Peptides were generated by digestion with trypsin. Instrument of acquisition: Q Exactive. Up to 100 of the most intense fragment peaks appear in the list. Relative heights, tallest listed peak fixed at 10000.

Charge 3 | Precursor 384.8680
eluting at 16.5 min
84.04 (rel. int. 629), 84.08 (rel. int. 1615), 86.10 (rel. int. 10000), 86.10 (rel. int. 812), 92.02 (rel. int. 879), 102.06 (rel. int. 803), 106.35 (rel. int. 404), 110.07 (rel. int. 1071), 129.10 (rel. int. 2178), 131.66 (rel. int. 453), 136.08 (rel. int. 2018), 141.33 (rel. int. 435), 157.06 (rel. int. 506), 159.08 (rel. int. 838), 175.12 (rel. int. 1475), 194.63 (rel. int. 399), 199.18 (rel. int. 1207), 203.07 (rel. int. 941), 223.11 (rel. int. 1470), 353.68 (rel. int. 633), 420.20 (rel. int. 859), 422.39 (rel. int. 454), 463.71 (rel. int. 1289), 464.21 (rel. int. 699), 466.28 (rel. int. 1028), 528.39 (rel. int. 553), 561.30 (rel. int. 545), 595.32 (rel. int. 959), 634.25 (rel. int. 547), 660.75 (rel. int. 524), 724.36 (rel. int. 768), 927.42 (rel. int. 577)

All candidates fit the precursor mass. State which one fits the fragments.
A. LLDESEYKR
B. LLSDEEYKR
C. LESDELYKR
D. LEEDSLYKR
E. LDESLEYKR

B, sequence LLSDEEYKR. Matched b and y ions per candidate: 4 for A, 6 for B, 2 for C, 2 for D and 3 for E.

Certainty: 0.99
Assigned peaks: 86.10 L/I immonium, 136.08 Y immonium, 84.08 K-NH3 immonium, 175.12 y1+, 463.71 y7++, 199.18 a2+, 466.28 y3+, 595.32 y4+, 203.07 internal SD, 420.20 y6++, 102.06 E immonium, 724.36 y5+, 353.68 y5-H2O++, 84.04 E-H2O immonium